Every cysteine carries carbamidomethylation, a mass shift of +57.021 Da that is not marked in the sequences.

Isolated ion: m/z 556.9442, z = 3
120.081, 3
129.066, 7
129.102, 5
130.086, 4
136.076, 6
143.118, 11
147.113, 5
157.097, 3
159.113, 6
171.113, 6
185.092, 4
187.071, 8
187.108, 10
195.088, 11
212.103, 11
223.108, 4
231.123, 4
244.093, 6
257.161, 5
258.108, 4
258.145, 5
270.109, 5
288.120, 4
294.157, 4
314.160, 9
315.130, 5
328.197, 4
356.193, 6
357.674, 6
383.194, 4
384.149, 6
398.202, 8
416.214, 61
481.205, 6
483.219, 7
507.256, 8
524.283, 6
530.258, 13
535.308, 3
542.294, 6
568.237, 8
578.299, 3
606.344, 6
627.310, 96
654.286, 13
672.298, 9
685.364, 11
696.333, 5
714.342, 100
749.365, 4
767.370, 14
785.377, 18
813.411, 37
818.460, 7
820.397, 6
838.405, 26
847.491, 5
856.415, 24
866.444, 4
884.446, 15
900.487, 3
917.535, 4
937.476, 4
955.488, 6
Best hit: AGEGSVGGGLAVSPNPGDK
Confidence in the match: high
Mods: none
Monoisotopic mass: 1667.8115 Da
Explained intensity: 81%
Cleavages seen: 11 of 18
From protein: Membrane protein FAM174A (FAM174A, Q8TBP5)
Species: Homo sapiens
Precursor neutral mass: 1667.811 Da
Explained peaks: y(1) (147.113), y(4) (416.214), y(5) (530.258), y(6) (627.310), y(6)(2+) (314.160), y(7) (714.342), y(7)(2+) (357.674), y(8) (813.411), y(9) (884.446), b(2) (129.066), b(3) (258.108), b(4) (315.130), b(9) (672.298), b(10) (785.377), b(11) (856.415), b(12) (955.488), y(1)-H2O (129.102), y(1)-NH3 (130.086), y(4)-H2O (398.202), y(7)-H2O (696.333), y(9)-H2O (866.444), b(5)-H2O (384.149), b(6)-H2O (483.219), b(9)-H2O (654.286), b(10)-H2O (767.370), b(11)-H2O (838.405), b(12)-H2O (937.476), internal-GL-CO (143.118), internal-VG (157.097), internal-SV-CO (159.113), internal-GL (171.113), internal-SP (185.092), internal-GE (187.071), internal-SV (187.108), internal-PN (212.103), internal-GEG (244.093), internal-AVS (258.145), internal-PGD (270.109), internal-PNPGD (481.205)

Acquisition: Biological source: Homo sapiens. Digestion was done with trypsin. Fragmentation type: HCD.